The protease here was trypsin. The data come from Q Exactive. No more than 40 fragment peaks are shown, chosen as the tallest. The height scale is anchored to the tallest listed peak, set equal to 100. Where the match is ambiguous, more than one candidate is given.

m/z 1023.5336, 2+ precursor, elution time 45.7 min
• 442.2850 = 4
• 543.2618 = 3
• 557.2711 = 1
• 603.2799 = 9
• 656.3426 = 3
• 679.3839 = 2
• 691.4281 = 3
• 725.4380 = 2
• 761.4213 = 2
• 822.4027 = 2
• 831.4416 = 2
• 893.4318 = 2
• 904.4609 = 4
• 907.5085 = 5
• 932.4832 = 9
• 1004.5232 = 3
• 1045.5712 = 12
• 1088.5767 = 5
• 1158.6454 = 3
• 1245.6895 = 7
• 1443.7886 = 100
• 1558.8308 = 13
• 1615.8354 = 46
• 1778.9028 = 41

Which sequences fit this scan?
PAVYGDPTSLITWEIVER
Posterior probability: 0.99

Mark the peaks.
831.4416  y6
932.4832  y7
1045.5712  y8
1158.6454  y9
1245.6895  y10
1443.7886  y12
1558.8308  y13
1615.8354  y14
1778.9028  y15
603.2799  b6